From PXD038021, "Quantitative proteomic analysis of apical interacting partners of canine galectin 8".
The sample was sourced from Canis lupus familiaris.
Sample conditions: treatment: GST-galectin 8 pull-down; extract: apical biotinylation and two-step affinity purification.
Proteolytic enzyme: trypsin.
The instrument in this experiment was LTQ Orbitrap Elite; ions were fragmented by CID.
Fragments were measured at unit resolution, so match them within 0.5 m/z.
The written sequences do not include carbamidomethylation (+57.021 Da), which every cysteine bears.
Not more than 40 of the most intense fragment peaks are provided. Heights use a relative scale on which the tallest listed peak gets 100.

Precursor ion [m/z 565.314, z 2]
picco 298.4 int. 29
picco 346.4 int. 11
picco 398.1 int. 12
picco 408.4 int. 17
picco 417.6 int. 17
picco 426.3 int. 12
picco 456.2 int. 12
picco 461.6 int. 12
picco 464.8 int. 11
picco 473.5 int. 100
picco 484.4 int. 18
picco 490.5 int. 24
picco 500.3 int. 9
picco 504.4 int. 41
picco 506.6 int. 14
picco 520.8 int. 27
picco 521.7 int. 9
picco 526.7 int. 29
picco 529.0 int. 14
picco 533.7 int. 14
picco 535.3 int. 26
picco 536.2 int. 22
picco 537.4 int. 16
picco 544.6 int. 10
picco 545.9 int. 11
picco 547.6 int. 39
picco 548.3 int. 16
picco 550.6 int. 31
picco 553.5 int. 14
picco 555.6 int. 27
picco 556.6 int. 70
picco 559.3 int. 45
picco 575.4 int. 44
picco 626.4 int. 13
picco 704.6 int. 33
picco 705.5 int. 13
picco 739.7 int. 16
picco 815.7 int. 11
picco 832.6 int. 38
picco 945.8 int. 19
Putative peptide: ALLQEASAQAK - confident, 99%
Modified residues: none | Formula: C48H84N14O17 | Theoretical neutral mass: 1128.6139 Da | Cleavages seen: 6 of 10 | Stretches of unproven order: A1-L2, S7-A8, Q9-K11
Peak identities:
picco 298.4 int. 29 (b3)
picco 346.4 int. 11 (y3)
picco 398.1 int. 12 (none)
picco 408.4 int. 17 (b4-H2O)
picco 417.6 int. 17 (none)
picco 426.3 int. 12 (b4)
picco 456.2 int. 12 (none)
picco 461.6 int. 12 (none)
picco 464.8 int. 11 (none)
picco 473.5 int. 100 (y9++)
picco 484.4 int. 18 (none)
picco 490.5 int. 24 (none)
picco 500.3 int. 9 (none)
picco 504.4 int. 41 (y5)
picco 506.6 int. 14 (none)
picco 520.8 int. 27 (none)
picco 521.7 int. 9 (none)
picco 526.7 int. 29 (none)
picco 529.0 int. 14 (none)
picco 533.7 int. 14 (none)
picco 535.3 int. 26 (none)
picco 536.2 int. 22 (none)
picco 537.4 int. 16 (none)
picco 544.6 int. 10 (none)
picco 545.9 int. 11 (none)
picco 547.6 int. 39 (none)
picco 548.3 int. 16 (none)
picco 550.6 int. 31 (none)
picco 553.5 int. 14 (none)
picco 555.6 int. 27 (b5)
picco 556.6 int. 70 (precursor-H2O++)
picco 559.3 int. 45 (none)
picco 575.4 int. 44 (y6)
picco 626.4 int. 13 (b6)
picco 704.6 int. 33 (y7)
picco 705.5 int. 13 (y7 isotope)
picco 739.7 int. 16 (none)
picco 815.7 int. 11 (none)
picco 832.6 int. 38 (y8)
picco 945.8 int. 19 (y9)